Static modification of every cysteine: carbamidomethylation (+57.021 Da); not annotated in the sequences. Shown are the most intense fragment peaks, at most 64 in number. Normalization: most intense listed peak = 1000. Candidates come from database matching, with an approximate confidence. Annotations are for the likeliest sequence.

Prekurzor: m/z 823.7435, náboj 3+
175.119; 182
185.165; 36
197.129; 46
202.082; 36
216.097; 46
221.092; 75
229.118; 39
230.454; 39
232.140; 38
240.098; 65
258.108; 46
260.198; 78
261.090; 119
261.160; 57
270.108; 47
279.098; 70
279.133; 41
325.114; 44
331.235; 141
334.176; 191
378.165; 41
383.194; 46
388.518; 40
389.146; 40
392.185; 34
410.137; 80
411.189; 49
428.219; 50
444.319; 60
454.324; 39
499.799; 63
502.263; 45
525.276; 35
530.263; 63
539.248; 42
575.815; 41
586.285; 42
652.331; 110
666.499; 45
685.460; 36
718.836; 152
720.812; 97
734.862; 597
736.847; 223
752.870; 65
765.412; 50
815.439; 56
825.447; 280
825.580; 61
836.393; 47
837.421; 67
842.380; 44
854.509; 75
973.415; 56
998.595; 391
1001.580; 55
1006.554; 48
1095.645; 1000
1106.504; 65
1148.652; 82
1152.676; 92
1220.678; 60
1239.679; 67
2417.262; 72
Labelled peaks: 260.198 y2, 331.235 y3, 444.319 y4, 685.460 y6, 998.595 y9, 499.799 y9^2+, 1095.645 y10, 1152.676 y11, 221.092 b2, 334.176 b3, 842.380 b7, 973.415 b8, 530.263 b5-18, 378.165 internal VDY, 410.137 internal DYM, 411.189 internal PPSE, 539.248 internal PPSEQ, 652.331 internal PPSEQI
Best candidate: YGIVDYMMEQSGPPSEQILALK [99%]
PTMs: none; Formula: C110H173N25O35S2; Explained intensity: 42%; Measured neutral mass: 2468.209 Da; Stretches of unproven order: Y1-G2, V4-M7, E9-S11, P14-E16, Q17-I18, L21-K22

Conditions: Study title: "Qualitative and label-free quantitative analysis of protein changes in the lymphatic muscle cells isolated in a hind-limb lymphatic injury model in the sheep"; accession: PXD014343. The sample analysed here came from Ovis aries. Experimental condition: material: primary lymphatic muscle cells (cultured); medium: DMEM high glucose with 10% fetal bovine serum; pooling: cells pooled from three sheep by leg of origin. Digestion: trypsin. Data were collected on Q Exactive.